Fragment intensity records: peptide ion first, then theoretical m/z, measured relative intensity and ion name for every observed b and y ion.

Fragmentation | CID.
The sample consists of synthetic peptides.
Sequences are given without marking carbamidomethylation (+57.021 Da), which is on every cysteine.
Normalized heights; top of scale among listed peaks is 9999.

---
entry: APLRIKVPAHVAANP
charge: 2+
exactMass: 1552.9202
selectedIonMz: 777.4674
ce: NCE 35
mz: [301.15, 372.19, 438.24, 438.28, 438.29, 471.26, 502.29, 542.34, 551.37, 558.83, 591.88, 608.32, 627.40, 636.88, 662.91, 679.35, 679.46, 693.42, 719.94, 875.47, 875.58, 946.62, 1003.57, 1083.68, 1116.65, 1182.75, 1253.78, 1324.82]
int: [54, 36, 128, 128, 128, 95, 20, 284, 88, 26, 618, 88, 1169, 80, 2878, 682, 682, 43, 9999, 223, 223, 213, 77, 459, 48, 309, 18, 30]
annotation: ["y3", "y4", "y9^2", "b4", "b8^2", "y5", "y10^2", "b10^2", "b5", "y11^2", "b11^2", "y6", "b12^2", "y12^2", "b13^2", "y7", "b6", "y13^2", "b14^2", "y9", "b8", "b9", "y10", "b10", "y11", "b11", "b12", "b13"]

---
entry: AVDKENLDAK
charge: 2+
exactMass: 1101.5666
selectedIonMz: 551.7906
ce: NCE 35
mz: [171.11, 218.15, 272.14, 286.14, 329.16, 333.18, 345.18, 385.71, 409.22, 414.23, 443.22, 446.26, 466.74, 516.27, 543.28, 560.30, 657.32, 689.35, 770.40, 817.44, 885.43, 932.47, 956.47]
int: [273, 1948, 120, 267, 163, 645, 104, 76, 633, 290, 280, 1328, 4126, 1404, 9999, 683, 328, 1628, 654, 875, 2856, 2223, 947]
annotation: ["b2", "y2", "b5^2", "b3", "b6^2", "y3", "y6^2", "b7^2", "y7^2", "b4", "b8^2", "y4", "y8^2", "y9^2", "b5", "y5", "b6", "y6", "b7", "y7", "b8", "y8", "b9"]

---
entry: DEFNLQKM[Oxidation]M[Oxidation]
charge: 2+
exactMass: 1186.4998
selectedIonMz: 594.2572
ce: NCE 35
mz: [166.05, 245.08, 285.12, 313.09, 341.67, 392.15, 398.69, 438.22, 441.18, 472.22, 506.19, 511.73, 536.74, 569.24, 619.27, 682.33, 747.33, 796.37, 875.43, 943.44, 1022.46, 1072.48]
int: [28, 2448, 61, 3127, 90, 1733, 155, 211, 9999, 6025, 2367, 1721, 416, 9047, 6274, 4040, 3193, 3950, 1019, 1431, 3239, 7]
annotation: ["y1", "b2", "y4^2", "y2", "y5^2", "b3", "y6^2", "b7^2", "y3", "y7^2", "b4", "b8^2", "y8^2", "y4", "b5", "y5", "b6", "y6", "b7", "y7", "b8", "y8"]

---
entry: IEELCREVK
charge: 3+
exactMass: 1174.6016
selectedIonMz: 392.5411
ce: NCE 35
mz: [147.11, 243.13, 246.18, 266.17, 346.18, 372.18, 375.22, 401.20, 402.72, 465.72, 467.24, 485.26, 515.26, 531.77, 691.36, 804.44, 930.43]
int: [150, 1417, 1025, 20, 134, 198, 305, 67, 510, 894, 9999, 74, 73, 6176, 21, 12, 19]
annotation: ["y1", "b2", "y2", "y4^2", "y5^2", "b3", "y3", "b6^2", "y6^2", "b7^2", "y7^2", "b4", "b8^2", "y8^2", "y5", "y6", "b7"]

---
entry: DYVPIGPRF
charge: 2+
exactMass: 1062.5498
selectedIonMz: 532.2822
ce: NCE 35
mz: [166.09, 279.10, 295.18, 322.19, 343.70, 378.17, 393.24, 449.74, 474.77, 475.22, 476.26, 588.30, 589.35, 645.32, 686.40, 742.38, 785.47, 898.48]
int: [27, 3654, 9, 12, 1857, 3916, 911, 79, 9, 72, 665, 296, 192, 119, 9999, 4, 643, 63]
annotation: ["y1", "b2", "y5^2", "y2", "y6^2", "b3", "y7^2", "b8^2", "y8^2", "b4", "y4", "b5", "y5", "b6", "y6", "b7", "y7", "b8"]

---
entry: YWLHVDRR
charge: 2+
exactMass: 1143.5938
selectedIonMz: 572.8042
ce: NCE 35
mz: [175.12, 273.16, 300.65, 331.22, 341.69, 350.15, 350.18, 398.23, 407.70, 446.25, 463.23, 485.75, 491.27, 545.32, 600.29, 682.37, 699.36, 795.46, 814.39, 970.49, 981.54]
int: [1745, 125, 215, 6469, 655, 1243, 1243, 1096, 227, 387, 422, 666, 940, 1568, 1021, 362, 953, 439, 9999, 1393, 68]
annotation: ["y1", "y4^2", "b4^2", "y2", "y5^2", "b2", "b5^2", "y6^2", "b6^2", "y3", "b3", "b7^2", "y7^2", "y4", "b4", "y5", "b5", "y6", "b6", "b7", "y7"]

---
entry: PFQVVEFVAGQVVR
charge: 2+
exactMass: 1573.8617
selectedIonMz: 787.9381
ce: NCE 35
mz: [245.13, 274.19, 373.19, 373.26, 438.26, 472.26, 501.31, 552.31, 558.34, 571.32, 629.37, 665.88, 700.37, 728.44, 739.41, 847.43, 875.51, 946.50, 1004.55, 1017.54, 1074.56, 1103.62, 1202.62, 1202.69, 1301.69, 1330.75, 1400.76, 1477.82]
int: [322, 603, 3881, 3881, 8, 2849, 1666, 24, 9999, 2846, 7328, 536, 2820, 3474, 198, 2895, 5097, 4235, 7016, 6723, 1599, 5165, 3503, 3503, 1304, 876, 1692, 94]
annotation: ["b2", "y2", "b3", "y3", "y8^2", "b4", "y4", "y10^2", "y5", "b5", "y6", "y12^2", "b6", "y7", "y13^2", "b7", "y8", "b8", "y9", "b9", "b10", "y10", "b11", "y11", "b12", "y12", "b13", "y13"]

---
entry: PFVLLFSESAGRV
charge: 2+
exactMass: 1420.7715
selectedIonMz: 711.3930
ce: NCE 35
mz: [245.13, 274.19, 331.21, 344.20, 353.18, 402.25, 457.28, 483.26, 489.28, 539.80, 570.36, 589.33, 618.32, 652.85, 705.35, 717.43, 804.47, 852.42, 933.51, 965.51, 1020.54, 1078.59, 1091.58, 1148.60, 1177.66, 1304.70, 1324.73]
int: [665, 213, 545, 1219, 6, 555, 1327, 29, 1315, 20, 2524, 116, 1033, 9999, 903, 386, 464, 4841, 482, 2280, 409, 1384, 225, 214, 817, 32, 70]
annotation: ["b2", "y2", "y3", "b3", "y7^2", "y4", "b4", "y9^2", "y5", "y10^2", "b5", "y11^2", "y6", "b12^2", "y7", "b6", "b7", "y8", "b8", "y9", "b9", "y10", "b10", "b11", "y11", "b12", "y12"]

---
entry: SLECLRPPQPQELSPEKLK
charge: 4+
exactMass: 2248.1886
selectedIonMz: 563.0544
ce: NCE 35
mz: [173.12, 194.65, 201.12, 234.48, 259.17, 260.20, 272.17, 307.70, 315.19, 330.17, 351.21, 357.87, 380.19, 388.29, 390.22, 407.76, 428.72, 432.91, 465.26, 472.28, 477.25, 490.20, 497.61, 517.33, 536.31, 541.28, 549.65, 584.83, 589.80, 603.28, 614.39, 648.86, 653.83, 664.01, 701.42, 701.70, 718.35, 745.91, 759.38, 774.90, 814.50, 823.96, 866.94, 880.51, 943.55, 995.51, 1071.60, 1081.55, 1081.59, 1168.66, 1306.66]
int: [6777, 65, 5146, 82, 63, 79, 515, 1019, 289, 1620, 819, 222, 1957, 540, 673, 925, 597, 217, 304, 773, 471, 1413, 1067, 1409, 1997, 5478, 9999, 6386, 227, 715, 4233, 393, 1009, 195, 2107, 2107, 4091, 7807, 1246, 1456, 715, 416, 164, 964, 322, 221, 94, 228, 228, 294, 12]
annotation: ["y4^3", "y3^2", "b2", "y6^3", "y4^2", "y2", "y7^3", "y5^2", "y8^3", "b3", "y6^2", "y9^3", "b6^2", "y3", "y10^3", "y7^2", "b7^2", "y11^3", "y12^3", "y8^2", "b8^2", "b4", "y13^3", "y4", "y9^2", "b9^2", "y14^3", "y10^2", "b10^2", "b5", "y5", "y11^2", "b11^2", "b17^3", "y6", "b18^3", "b12^2", "y13^2", "b6", "b13^2", "y7", "y14^2", "b15^2", "y15^2", "y8", "b17^2", "y9", "b9", "y18^2", "y10", "b11"]

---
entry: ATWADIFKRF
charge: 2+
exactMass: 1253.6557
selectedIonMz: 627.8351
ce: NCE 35
mz: [322.19, 359.17, 413.23, 430.21, 448.75, 450.28, 467.25, 541.79, 545.24, 545.30, 592.32, 597.35, 658.32, 710.43, 805.39, 825.46, 896.50, 933.48, 1082.58, 1089.58, 1183.63]
int: [1489, 524, 669, 588, 948, 1659, 32, 9999, 5849, 5849, 2492, 4826, 423, 3737, 272, 5117, 4021, 105, 1302, 242, 15]
annotation: ["y2", "b3", "y6^2", "b4", "y7^2", "y3", "b8^2", "y8^2", "b5", "b9^2", "y9^2", "y4", "b6", "y5", "b7", "y6", "y7", "b8", "y8", "b9", "y9"]

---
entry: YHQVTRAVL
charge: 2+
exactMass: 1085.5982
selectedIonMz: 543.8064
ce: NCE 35
mz: [231.17, 280.18, 301.13, 302.21, 315.16, 393.21, 428.72, 429.19, 458.31, 462.27, 478.26, 528.26, 559.36, 629.30, 658.42, 785.41, 786.48, 856.44, 923.54, 955.51]
int: [204, 5, 8266, 995, 26, 588, 5673, 5673, 454, 3452, 9999, 888, 1482, 148, 2883, 326, 9291, 712, 41, 233]
annotation: ["y2", "y5^2", "b2", "y3", "b5^2", "b6^2", "b7^2", "b3", "y4", "y8^2", "b8^2", "b4", "y5", "b5", "y6", "b6", "y7", "b7", "y8", "b8"]

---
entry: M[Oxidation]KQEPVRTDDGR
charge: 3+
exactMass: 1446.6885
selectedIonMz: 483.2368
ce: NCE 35
mz: [174.09, 175.12, 232.14, 267.12, 276.14, 282.12, 315.65, 347.17, 360.18, 365.18, 404.20, 409.71, 443.23, 458.24, 462.19, 493.76, 522.76, 533.24, 551.27, 563.24, 586.79, 608.78, 630.29, 637.30, 650.83, 719.34, 729.36, 915.46, 1101.54, 1172.57]
int: [36, 90, 4597, 37, 762, 49, 21, 1100, 263, 54, 546, 189, 196, 2568, 9999, 32, 2215, 779, 1149, 248, 6894, 8359, 57, 182, 1282, 9, 76, 3, 7, 14]
annotation: ["y3^2", "y1", "y2", "b4^2", "b2", "y5^2", "b5^2", "y3", "y6^2", "b6^2", "b3", "y7^2", "b7^2", "y8^2", "y4", "b8^2", "y9^2", "b4", "b9^2", "y5", "y10^2", "b10^2", "b5", "b11^2", "y11^2", "y6", "b6", "y8", "b9", "y10"]

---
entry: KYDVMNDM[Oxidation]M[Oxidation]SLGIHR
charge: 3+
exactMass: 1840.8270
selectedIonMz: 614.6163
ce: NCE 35
mz: [175.12, 204.10, 213.13, 241.65, 292.17, 298.19, 312.18, 319.15, 341.70, 376.18, 407.19, 415.22, 425.26, 433.69, 482.28, 488.74, 506.26, 507.21, 546.25, 580.72, 595.37, 603.27, 624.24, 637.30, 668.79, 680.78, 682.40, 718.33, 751.34, 765.84, 775.84, 829.43, 834.36, 857.37, 866.37, 976.47, 1013.41, 1091.50, 1160.44, 1205.54, 1247.47, 1336.58, 1360.56, 1417.58, 1435.65, 1530.66]
int: [193, 9, 61, 387, 274, 383, 1647, 17, 202, 59, 653, 577, 893, 185, 6186, 1616, 3403, 1055, 1185, 505, 2148, 3369, 438, 1125, 2430, 276, 2280, 1936, 552, 435, 3205, 803, 2242, 9999, 1622, 239, 511, 92, 130, 111, 186, 31, 84, 108, 7, 73]
annotation: ["y1", "b3^2", "y3^2", "y4^2", "b2", "y5^2", "y2", "b5^2", "y6^2", "b6^2", "b3", "y7^2", "y3", "b7^2", "y4", "y8^2", "b4", "b8^2", "y9^2", "b9^2", "y5", "y10^2", "b10^2", "b5", "y11^2", "b11^2", "y6", "y12^2", "b6", "b13^2", "y13^2", "y7", "b14^2", "y14^2", "b7", "y8", "b8", "y9", "b9", "y10", "b10", "y11", "b11", "b12", "y12", "b13"]

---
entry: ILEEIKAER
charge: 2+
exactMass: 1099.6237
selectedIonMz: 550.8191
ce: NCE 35
mz: [175.12, 227.18, 252.15, 304.16, 308.69, 356.22, 373.21, 375.20, 399.24, 437.74, 463.76, 485.26, 494.28, 503.29, 598.34, 616.38, 726.44, 745.42, 797.48, 874.46, 926.52, 987.55]
int: [697, 1998, 73, 579, 417, 837, 556, 3840, 13, 6699, 17, 2763, 9076, 5405, 859, 4306, 163, 4660, 409, 9999, 965, 758]
annotation: ["y1", "b2", "y4^2", "y2", "y5^2", "b3", "y6^2", "y3", "b7^2", "y7^2", "b8^2", "b4", "y8^2", "y4", "b5", "y5", "b6", "y6", "b7", "y7", "b8", "y8"]